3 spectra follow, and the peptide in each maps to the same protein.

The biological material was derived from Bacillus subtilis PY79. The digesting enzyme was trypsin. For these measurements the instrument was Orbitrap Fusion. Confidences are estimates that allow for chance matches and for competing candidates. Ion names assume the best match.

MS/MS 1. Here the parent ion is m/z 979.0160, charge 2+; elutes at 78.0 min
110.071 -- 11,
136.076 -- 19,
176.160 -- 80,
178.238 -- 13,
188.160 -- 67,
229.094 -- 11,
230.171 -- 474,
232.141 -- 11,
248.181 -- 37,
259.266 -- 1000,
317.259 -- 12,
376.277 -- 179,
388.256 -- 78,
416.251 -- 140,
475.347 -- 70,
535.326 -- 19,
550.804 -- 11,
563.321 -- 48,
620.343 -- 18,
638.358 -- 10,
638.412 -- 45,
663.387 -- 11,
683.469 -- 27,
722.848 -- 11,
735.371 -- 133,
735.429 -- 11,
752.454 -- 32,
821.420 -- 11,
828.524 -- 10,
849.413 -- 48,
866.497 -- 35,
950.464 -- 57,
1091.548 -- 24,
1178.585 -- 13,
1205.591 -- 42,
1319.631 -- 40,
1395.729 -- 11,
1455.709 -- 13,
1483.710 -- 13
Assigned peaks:
y1: 376.277
y2: 475.347
y3: 638.412
y4: 752.454
y5: 866.497
b1: 416.251
b2: 563.321
b3: 620.343
b4: 735.371
b5: 849.413
b7: 1091.548
b8: 1205.591
b9: 1319.631
y4-NH3: 735.429
a1: 388.256
a2: 535.326
a5: 821.420
immonium Y: 136.076
cleaved tag: 230.171
Sequences that fit:
1. (tmt)-WFGDNELNNYVK(tmt) (0.99)

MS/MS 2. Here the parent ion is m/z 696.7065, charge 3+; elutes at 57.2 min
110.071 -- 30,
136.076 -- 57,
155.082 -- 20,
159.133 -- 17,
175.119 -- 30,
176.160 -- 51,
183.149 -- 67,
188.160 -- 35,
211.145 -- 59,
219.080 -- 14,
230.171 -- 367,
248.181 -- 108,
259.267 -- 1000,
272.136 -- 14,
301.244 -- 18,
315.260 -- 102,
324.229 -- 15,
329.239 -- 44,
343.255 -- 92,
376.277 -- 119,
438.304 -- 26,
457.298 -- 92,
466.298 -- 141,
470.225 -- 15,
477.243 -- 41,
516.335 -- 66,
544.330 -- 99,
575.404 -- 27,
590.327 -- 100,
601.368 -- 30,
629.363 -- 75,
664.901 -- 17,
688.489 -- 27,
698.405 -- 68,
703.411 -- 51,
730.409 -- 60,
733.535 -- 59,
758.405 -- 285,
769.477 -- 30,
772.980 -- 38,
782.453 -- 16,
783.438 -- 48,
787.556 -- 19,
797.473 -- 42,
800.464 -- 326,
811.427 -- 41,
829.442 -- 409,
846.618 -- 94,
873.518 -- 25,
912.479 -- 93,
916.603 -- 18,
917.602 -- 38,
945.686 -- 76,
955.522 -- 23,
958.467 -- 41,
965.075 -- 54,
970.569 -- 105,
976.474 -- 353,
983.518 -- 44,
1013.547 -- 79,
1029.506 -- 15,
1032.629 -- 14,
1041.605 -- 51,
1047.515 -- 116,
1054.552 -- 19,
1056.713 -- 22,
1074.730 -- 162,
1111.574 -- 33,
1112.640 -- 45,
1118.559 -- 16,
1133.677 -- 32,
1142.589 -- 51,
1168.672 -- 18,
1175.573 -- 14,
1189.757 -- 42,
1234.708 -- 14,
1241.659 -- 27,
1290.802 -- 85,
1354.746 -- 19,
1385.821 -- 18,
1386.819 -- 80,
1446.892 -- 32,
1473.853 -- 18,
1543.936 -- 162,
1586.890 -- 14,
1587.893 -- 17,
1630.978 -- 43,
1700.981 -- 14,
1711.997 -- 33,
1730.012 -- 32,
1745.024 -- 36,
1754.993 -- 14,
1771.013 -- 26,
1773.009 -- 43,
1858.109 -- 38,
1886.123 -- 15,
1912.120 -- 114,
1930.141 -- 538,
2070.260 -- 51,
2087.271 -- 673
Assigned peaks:
y1: 175.119
y4: 477.243
y5: 590.327
y6: 703.411
y7: 800.464
y9: 970.569
y10: 1041.605
y11: 1112.640
b1: 329.239
b2: 466.298
b3: 629.363
b4: 758.405
b5: 829.442
b6: 976.474
b7: 1047.515
b8: 1118.559
b9: 1175.573
y2-NH3: 272.136
y7-H2O: 782.453
y7-NH3: 783.438
y12-H2O: 1241.659
b5-H2O: 811.427
b6-CH4SO: 912.479
b6-H2O: 958.467
b7-CH4SO: 983.518
b7-H2O: 1029.506
b8-CH4SO: 1054.552
b9-CH4SO: 1111.574
a1: 301.244
a2: 438.304
a3: 601.368
a4: 730.409
internal-LPI: 324.229
immonium H: 110.071
immonium Y: 136.076
cleaved tag: 230.171
Sequences that fit:
1. (tmt)-VHYEAM(ox)AAGLPIITSNR (0.99)
Likely co-fragmented peptide: (tmt)-INSPGVTDEVLK(tmt)K(tmt), 3+, precursor 696.43. Ions: y1 376.277, b2 457.298, b3 544.330, b5 698.405, y2 733.535, b6 797.473, y3 846.618, y4 945.686, b8 1013.547, y5 1074.730, b9 1142.589, y6 1189.757, y7 1290.802, b11 1354.746, y9 1446.892, y11 1630.978, b12 1711.997, y12 1745.024

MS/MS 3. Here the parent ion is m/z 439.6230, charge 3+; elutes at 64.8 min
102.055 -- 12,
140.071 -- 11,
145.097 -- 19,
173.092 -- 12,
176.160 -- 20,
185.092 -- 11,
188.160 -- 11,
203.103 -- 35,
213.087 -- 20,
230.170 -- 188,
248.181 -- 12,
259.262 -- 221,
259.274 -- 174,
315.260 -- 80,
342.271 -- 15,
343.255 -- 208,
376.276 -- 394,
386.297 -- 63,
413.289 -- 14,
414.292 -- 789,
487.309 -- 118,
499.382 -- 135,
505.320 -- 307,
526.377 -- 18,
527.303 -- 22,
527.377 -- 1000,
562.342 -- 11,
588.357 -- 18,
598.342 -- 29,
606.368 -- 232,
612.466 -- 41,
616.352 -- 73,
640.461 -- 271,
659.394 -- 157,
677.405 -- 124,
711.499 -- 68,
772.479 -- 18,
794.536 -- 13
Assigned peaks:
y1: 376.276
y2: 505.320
y3: 606.368
y4: 677.405
b1: 343.255
b2: 414.292
b3: 527.377
b4: 640.461
b5: 711.499
y2-H2O: 487.309
y3-H2O: 588.357
y4-H2O: 659.394
y5-H2O: 772.479
b6-H2O: 794.536
a1: 315.260
a2: 386.297
a3: 499.382
a4: 612.466
internal-AT-CO: 145.097
internal-AT: 173.092
immonium E: 102.055
cleaved tag: 230.170
Sequences that fit:
1. (tmt)-IALIATEK(tmt) (0.99)

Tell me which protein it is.
Spore coat protein SA (cotSA, P46915).

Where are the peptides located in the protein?
IALIATEK (3-10), WFGDNELNNYVK (232-243), VHYEAMAAGLPIITSNR (290-306).

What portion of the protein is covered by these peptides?
They account for 37 of the protein's 377 residues (10%).